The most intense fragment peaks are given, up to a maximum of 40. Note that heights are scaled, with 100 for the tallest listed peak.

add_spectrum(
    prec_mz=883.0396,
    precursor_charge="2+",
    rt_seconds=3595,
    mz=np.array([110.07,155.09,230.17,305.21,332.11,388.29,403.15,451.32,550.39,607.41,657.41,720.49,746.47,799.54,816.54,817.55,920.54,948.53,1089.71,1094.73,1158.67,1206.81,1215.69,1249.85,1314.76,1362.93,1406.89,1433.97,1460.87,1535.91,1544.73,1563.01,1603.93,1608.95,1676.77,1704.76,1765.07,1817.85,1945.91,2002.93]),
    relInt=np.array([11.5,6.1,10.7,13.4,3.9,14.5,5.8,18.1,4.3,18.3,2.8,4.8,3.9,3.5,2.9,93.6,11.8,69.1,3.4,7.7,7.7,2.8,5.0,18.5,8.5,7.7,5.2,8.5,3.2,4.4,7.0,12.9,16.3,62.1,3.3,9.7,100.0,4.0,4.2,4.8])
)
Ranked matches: {"SDEALK(+304.21)PLGVK(+304.21)": 0.99}
Modifications: a TMTpro tag on K6 and a TMTpro tag on K11; Chemical formula: C67[13C]14H139N15[15N]4O23; Calculated mass: 1764.0642 Da; Intensity explained: 69%; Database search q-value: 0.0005; Protein match: Fatty acid synthase (Fasn, P12785); Organism: Rattus norvegicus; Stretches of unproven order: S1-D2
Ion assignments: 451.32 is y1; 550.39 is y2; 607.41 is y3; 720.49 is y4; 817.55 is y5; 1249.85 is y6; 1362.93 is y7; 1433.97 is y8; 1563.01 is y9; 332.11 is b3; 403.15 is b4; 948.53 is b6; 1158.67 is b8; 1215.69 is b9; 1314.76 is b10; 920.54 is a6; 1765.07 is p; 746.47 is internal EALK(+304.21); 305.21 is tag ion

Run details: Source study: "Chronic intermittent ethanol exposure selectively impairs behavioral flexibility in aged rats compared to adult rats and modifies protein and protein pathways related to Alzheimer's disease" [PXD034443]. The sample derives from Rattus norvegicus. Proteolytic enzyme: trypsin. Spectrometer: Q Exactive HF.